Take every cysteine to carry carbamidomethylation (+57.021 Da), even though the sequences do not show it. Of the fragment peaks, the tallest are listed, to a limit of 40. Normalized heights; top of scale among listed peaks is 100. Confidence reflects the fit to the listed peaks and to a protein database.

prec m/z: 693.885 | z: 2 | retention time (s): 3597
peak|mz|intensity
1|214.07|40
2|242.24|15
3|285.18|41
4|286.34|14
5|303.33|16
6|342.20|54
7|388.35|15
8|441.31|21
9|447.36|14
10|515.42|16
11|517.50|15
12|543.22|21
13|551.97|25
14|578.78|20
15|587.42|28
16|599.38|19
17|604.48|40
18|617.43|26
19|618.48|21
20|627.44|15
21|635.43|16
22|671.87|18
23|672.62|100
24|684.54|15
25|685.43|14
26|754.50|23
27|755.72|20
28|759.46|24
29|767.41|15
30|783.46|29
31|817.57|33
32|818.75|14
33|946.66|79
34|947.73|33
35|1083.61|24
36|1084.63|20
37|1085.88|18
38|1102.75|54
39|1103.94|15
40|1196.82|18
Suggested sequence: [+43.0058]-GLAGVENVSELKK
Conf.: very likely
Mods: carbamylation on the N-terminus
Theoretical neutral mass: 1385.7514 Da
Organism: Mus musculus
Neutral mass: 1385.755 Da
Order not fixed by the main ion series: G1-L2, N7-V8, L11-K13
Assignments:
214.07  b2
285.18  b3
342.20  b4
388.35  y3
441.31  b5
517.50  y4
551.97  y10^2+
587.42  y5-NH3 or y11^2+
604.48  y5
783.46  b8
817.57  y7
818.75  y7 isotope
946.66  y8
947.73  y8 isotope
1102.75  y10
1103.94  y10 isotope

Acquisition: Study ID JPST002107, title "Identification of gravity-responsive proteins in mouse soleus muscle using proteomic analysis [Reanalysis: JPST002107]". Sample from Mus musculus. Sample details: strain: C57BL/6J; material: soleus muscle; treatment: spaceflight. Digestion was done with trypsin. The data come from LTQ Orbitrap Elite. Fragment tolerance: 0.5 m/z.